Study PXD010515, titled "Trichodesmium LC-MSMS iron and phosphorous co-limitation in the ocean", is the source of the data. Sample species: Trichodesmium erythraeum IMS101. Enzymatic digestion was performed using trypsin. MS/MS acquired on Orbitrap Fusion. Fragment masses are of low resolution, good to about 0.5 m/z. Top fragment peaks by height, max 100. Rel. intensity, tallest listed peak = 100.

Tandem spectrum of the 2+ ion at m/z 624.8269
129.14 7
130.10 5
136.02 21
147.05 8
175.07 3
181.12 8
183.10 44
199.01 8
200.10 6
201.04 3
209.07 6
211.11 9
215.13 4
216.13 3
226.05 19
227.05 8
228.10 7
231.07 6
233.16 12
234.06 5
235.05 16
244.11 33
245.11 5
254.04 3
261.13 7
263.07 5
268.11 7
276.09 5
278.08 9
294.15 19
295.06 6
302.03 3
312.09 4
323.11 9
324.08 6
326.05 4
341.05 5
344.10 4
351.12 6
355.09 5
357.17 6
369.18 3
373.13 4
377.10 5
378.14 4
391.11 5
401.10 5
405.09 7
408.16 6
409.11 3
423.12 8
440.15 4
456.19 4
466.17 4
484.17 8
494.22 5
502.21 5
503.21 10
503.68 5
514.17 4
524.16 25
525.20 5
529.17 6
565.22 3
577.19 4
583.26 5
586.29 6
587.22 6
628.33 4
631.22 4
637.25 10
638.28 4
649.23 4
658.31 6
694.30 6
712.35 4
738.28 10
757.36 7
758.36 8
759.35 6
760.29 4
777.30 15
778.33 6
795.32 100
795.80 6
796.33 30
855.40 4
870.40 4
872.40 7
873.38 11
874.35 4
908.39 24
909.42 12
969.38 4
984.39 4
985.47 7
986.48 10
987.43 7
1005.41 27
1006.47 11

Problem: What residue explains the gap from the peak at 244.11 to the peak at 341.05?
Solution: Here the gap is 96.94, a match for proline (P) with its residue mass of 97.05.

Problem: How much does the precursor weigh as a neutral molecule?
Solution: Evaluating 2 × (m/z − 1.00728) gives 1247.639 Da.

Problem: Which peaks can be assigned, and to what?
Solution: 147.05 (y1 +K), 294.15 (y2 +F), 423.12 (y3 +E), 524.16 (y4 +T), 637.25 (y5 +I), 738.28 (y6 +T), 795.32 (y7 +G), 908.39 (y8 +I), 1005.41 (y9 +P), 503.21 (y9^2+), 244.11 (b2 +EN), 341.05 (b3 +P), 276.09 (y2-H2O), 405.09 (y3-H2O), 777.30 (y7-H2O), 226.05 (b2-H2O), 323.11 (b3-H2O), 525.20 (y4 iso1), 638.28 (y5 iso1), 909.42 (y8 iso1), 1006.47 (y9 iso1)

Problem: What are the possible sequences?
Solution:
  ENPIGTITEFK (prob. 99%)